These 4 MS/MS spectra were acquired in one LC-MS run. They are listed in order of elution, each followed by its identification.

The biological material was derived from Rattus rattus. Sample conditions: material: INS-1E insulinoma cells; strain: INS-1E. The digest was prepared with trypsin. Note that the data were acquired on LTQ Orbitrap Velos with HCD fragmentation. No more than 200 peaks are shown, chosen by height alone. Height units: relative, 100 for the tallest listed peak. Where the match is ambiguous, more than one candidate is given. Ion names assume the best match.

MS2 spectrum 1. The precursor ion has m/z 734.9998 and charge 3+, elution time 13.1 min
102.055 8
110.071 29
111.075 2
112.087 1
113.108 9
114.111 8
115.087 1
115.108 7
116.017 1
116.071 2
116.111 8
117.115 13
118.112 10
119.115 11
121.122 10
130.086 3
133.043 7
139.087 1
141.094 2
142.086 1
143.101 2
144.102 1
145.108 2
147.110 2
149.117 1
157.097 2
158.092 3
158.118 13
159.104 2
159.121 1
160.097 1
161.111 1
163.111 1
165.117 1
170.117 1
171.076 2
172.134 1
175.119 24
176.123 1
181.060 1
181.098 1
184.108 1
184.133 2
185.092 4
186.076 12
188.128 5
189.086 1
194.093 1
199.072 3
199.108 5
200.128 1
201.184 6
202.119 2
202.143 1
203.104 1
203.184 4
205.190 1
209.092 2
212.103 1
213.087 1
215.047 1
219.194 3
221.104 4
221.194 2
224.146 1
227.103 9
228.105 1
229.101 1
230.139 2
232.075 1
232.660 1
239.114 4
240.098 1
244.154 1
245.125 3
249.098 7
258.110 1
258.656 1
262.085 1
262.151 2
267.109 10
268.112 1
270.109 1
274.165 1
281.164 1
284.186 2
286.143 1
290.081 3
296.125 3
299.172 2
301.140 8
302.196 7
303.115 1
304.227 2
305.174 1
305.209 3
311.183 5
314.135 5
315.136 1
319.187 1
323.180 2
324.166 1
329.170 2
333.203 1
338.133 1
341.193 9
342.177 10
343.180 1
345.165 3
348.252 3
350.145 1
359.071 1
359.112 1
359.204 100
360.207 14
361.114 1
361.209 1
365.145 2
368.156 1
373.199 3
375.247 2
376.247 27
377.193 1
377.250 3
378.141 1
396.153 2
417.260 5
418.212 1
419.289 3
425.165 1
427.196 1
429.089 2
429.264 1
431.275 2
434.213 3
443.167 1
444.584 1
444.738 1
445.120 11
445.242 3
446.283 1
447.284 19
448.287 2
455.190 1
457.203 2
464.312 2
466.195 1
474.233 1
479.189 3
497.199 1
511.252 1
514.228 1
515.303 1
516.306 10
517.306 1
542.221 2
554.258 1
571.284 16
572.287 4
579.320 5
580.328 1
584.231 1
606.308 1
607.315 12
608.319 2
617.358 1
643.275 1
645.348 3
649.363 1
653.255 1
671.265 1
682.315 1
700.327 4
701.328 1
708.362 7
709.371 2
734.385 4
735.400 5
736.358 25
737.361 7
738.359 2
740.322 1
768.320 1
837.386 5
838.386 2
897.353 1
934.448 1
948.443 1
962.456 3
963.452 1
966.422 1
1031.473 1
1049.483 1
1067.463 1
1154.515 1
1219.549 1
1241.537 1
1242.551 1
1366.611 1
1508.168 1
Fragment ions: 175.12 y1 | 262.15 y2 | 359.20 y3 | 474.23 y4 | 571.28 y5 | 286.14 y5^2+ | 700.33 y6 | 837.39 y7 | 966.42 y8 | 1154.52 y10 | 1241.54 y11 | 376.25 b1 | 447.28 b2 | 607.32 b3 | 962.46 b6 | 1049.48 b7 | 1366.61 b10 | 158.09 y1-17 | 245.13 y2-17 | 341.19 y3-18 | 342.18 y3-17 | 457.20 y4-17 | 554.26 y5-17 | 682.32 y6-18 | 1031.47 b7-18 | 1219.55 b9-18 | 348.25 a1 | 419.29 a2 | 579.32 a3 | 157.10 PS-28 internal | 171.08 ST-18 internal | 185.09 PS internal | 189.09 ST internal | 199.11 EP-28 internal | 209.09 EP-18 internal | 213.09 PD internal | 227.10 EP internal | 232.08 AC(cam) internal | 239.11 EH-28 internal | 249.10 EH-18 internal | 262.09 C(cam)E-28 internal | 267.11 EH internal | 290.08 C(cam)E internal | 296.13 PES-18 internal | 314.14 PES internal | 350.15 TEH-18 internal | 361.11 AC(cam)E internal | 368.16 TEH internal | 378.14 EHE-18 internal | 396.15 EHE internal | 455.19 STEH internal | 479.19 HEPD internal | 497.20 TEHE internal | 102.06 imm(E) | 110.07 imm(H) | 112.09 imm(R-17) | 133.04 imm(C(cam)) | 305.21 tag ion | 113.11 reporter ion | 114.11 reporter ion | 115.11 reporter ion | 116.11 reporter ion | 117.12 reporter ion | 118.11 reporter ion | 119.12 reporter ion | 121.12 reporter ion | 111.08 imm(H) M+1 | 176.12 y1 M+1 | 228.11 EP internal M+1 | 268.11 EH internal M+1 | 315.14 PES internal M+1 | 343.18 y3-17 M+1 | 360.21 y3 M+1 | 361.21 y3 M+2 | 377.25 b1 M+1 | 448.29 b2 M+1 | 572.29 y5 M+1 | 580.33 a3 M+1 | 608.32 b3 M+1 | 701.33 y6 M+1 | 838.39 y7 M+1 | 963.45 b6 M+1 | 1242.55 y11 M+1
Top candidate: (itraq8)-AAC(cam)EPESSTEHEPDPSR
Match probability: 0.99
Precursor error: -1.2 ppm
Matched intensity: 64%
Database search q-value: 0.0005
Measured neutral mass: 2201.978 Da

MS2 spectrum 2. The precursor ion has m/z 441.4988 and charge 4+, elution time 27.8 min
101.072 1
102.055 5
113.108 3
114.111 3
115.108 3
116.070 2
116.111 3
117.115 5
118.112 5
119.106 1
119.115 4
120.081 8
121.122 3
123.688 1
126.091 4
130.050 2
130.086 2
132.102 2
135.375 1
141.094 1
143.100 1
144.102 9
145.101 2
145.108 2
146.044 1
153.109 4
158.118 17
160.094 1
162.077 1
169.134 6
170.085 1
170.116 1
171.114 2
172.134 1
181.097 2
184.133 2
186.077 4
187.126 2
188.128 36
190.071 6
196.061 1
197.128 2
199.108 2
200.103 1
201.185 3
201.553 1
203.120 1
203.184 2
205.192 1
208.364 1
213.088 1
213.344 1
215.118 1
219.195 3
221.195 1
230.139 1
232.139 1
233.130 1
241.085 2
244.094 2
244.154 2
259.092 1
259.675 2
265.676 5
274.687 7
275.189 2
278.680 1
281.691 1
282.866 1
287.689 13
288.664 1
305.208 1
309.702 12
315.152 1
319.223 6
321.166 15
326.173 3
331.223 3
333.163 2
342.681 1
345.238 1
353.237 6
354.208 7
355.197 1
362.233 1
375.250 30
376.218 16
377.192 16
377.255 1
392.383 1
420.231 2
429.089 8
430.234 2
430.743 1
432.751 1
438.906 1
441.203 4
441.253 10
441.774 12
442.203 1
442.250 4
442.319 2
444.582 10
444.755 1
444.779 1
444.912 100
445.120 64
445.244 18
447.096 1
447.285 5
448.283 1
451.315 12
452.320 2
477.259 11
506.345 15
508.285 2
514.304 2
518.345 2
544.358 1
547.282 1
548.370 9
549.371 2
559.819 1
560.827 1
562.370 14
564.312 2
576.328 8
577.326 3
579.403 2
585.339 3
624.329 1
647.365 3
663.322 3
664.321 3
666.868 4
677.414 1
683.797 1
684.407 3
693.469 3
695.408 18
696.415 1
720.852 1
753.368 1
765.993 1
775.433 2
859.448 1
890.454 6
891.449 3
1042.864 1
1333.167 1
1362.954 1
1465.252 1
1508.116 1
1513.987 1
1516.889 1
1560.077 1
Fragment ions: 451.32 y1 | 548.37 y2 | 274.69 y2^2+ | 677.41 y3 | 447.29 b2 | 576.33 b3 | 647.37 b4 | 775.43 b5 | 890.45 b6 | 101.07 imm(Q) | 102.06 imm(E) | 305.21 tag ion | 113.11 reporter ion | 114.11 reporter ion | 115.11 reporter ion | 116.11 reporter ion | 117.12 reporter ion | 118.11 reporter ion | 119.11 reporter ion | 119.12 reporter ion | 121.12 reporter ion | 275.19 y2^2+ M+1 | 448.28 b2 M+1 | 452.32 y1 M+1 | 549.37 y2 M+1 | 577.33 b3 M+1 | 891.45 b6 M+1
Top candidate: (itraq8)-AAEAQDPVEPK(itraq8)
Match probability: 0.90
Precursor error: -3.5 ppm
Matched intensity: 14%
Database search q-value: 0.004
Measured neutral mass: 1761.966 Da

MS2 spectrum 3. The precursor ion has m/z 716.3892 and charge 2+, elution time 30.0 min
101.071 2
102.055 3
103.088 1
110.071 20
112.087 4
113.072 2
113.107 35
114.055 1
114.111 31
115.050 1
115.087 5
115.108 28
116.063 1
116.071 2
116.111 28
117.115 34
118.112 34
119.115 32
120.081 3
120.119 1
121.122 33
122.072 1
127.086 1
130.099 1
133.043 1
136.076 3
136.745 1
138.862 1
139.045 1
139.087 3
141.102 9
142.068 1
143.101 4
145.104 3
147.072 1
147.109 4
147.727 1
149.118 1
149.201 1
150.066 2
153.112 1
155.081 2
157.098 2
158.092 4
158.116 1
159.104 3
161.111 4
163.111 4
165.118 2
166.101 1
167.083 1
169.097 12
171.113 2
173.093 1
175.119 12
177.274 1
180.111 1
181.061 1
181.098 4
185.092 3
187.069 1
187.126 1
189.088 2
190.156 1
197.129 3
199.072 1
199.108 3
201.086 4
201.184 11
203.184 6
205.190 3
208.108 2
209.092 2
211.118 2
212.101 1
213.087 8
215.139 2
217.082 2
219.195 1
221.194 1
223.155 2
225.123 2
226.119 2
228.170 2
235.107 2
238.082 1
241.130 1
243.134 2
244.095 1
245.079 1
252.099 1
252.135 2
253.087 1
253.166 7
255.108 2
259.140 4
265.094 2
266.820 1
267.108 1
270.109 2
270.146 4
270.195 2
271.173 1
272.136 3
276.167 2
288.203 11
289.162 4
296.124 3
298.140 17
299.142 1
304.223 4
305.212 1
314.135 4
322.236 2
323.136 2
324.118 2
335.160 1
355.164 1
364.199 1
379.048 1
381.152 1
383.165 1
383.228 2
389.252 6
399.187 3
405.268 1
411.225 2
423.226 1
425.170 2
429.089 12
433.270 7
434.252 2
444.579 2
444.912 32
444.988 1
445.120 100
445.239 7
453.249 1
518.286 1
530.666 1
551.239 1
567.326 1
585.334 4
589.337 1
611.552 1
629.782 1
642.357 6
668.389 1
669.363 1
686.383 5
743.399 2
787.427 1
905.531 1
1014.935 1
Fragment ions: 276.17 y2 | 389.25 y3 | 518.29 y4 | 589.34 y5 | 686.38 y6 | 787.43 y7 | 433.27 b1 | 102.06 y1-18 | 259.14 y2-17 | 669.36 y6-17 | 405.27 a1 | 101.07 imm(Q) | 112.09 imm(R-17) | 305.21 tag ion | 113.11 reporter ion | 114.11 reporter ion | 115.11 reporter ion | 116.11 reporter ion | 117.12 reporter ion | 118.11 reporter ion | 119.12 reporter ion | 120.12 reporter ion | 121.12 reporter ion
Top candidate: (itraq8)-QPDTPAELRT
Match probability: 0.90
Precursor error: -2.3 ppm
Matched intensity: 38%
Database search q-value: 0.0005
Measured neutral mass: 1430.764 Da

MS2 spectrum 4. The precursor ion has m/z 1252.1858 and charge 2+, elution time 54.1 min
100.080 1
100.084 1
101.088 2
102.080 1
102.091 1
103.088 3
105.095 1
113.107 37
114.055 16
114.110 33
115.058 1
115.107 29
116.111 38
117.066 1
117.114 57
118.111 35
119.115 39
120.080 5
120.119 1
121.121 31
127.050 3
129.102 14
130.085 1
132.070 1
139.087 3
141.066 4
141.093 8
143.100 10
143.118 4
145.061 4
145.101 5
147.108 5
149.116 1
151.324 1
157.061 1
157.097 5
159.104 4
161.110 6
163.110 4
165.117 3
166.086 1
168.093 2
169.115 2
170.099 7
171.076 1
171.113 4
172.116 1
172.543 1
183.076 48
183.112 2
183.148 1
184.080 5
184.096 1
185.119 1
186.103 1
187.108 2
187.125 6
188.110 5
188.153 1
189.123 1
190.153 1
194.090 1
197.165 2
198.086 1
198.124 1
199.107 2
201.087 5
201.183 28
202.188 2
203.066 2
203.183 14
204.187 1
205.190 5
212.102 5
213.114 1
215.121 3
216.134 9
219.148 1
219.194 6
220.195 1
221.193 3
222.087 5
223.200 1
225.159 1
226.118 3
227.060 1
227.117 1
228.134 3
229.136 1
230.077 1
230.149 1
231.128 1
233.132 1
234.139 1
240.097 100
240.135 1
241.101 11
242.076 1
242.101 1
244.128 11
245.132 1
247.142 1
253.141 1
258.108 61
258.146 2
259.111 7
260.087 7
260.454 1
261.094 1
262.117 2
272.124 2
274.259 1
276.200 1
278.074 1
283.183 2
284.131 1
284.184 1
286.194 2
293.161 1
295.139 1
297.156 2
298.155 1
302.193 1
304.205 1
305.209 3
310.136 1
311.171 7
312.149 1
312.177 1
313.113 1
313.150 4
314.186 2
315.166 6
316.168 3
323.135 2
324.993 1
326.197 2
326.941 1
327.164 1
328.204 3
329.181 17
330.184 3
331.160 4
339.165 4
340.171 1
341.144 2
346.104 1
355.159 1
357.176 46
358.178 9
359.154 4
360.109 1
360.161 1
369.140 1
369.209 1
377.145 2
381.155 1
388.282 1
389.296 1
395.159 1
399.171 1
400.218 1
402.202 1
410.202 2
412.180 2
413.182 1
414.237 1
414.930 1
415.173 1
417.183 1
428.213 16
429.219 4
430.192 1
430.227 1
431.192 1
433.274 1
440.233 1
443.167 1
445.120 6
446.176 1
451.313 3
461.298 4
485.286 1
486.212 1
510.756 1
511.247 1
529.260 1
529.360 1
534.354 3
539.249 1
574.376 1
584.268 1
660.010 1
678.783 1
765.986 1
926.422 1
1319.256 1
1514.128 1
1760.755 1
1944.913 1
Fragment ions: 451.31 y1 | 201.09 b2 | 258.11 b3 | 357.18 b4 | 428.21 b5 | 534.35 y2-64 | 183.08 b2-18 | 240.10 b3-18 | 339.17 b4-18 | 410.20 b5-18 | 329.18 a4 | 400.22 a5 | 117.07 SG-28 internal | 127.05 SG-18 internal | 129.10 GV-28 internal | 143.12 VA-28 internal | 145.06 SG internal | 157.10 GV internal | 171.11 VA internal | 187.11 VS internal | 203.07 SD internal | 219.15 VF-28 internal | 226.12 SGV-18 internal | 228.13 GVA internal | 230.08 ND internal | 240.14 AVS-18 internal | 242.08 SDG-18 internal | 244.13 SGV internal | 247.14 VF internal | 258.15 AVS internal | 260.09 SDG internal | 262.12 FN internal | 272.12 DGV internal | 315.17 SGVA internal | 359.15 VSDG internal | 377.15 FND internal | 305.21 tag ion | 113.11 reporter ion | 114.11 reporter ion | 115.11 reporter ion | 116.11 reporter ion | 117.11 reporter ion | 118.11 reporter ion | 119.12 reporter ion | 120.12 reporter ion | 121.12 reporter ion | 184.08 b2-18 M+1 | 227.12 SGV-18 internal M+1 | 229.14 GVA internal M+1 | 241.10 b3-18 M+1 | 242.10 b3-18 M+2 | 245.13 SGV internal M+1 | 259.11 b3 M+1 | 261.09 SDG internal M+1 | 330.18 a4 M+1 | 340.17 b4-18 M+1 | 358.18 b4 M+1 | 360.16 VSDG internal M+1 | 429.22 b5 M+1 | 430.23 b5 M+2
Top candidate: (ac)-ASGVAVSDGVIK(itraq8)VFNDM(ox)K(itraq8)
Match probability: 0.90
Precursor error: -1.7 ppm
Matched intensity: 71%
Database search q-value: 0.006
Measured neutral mass: 2502.357 Da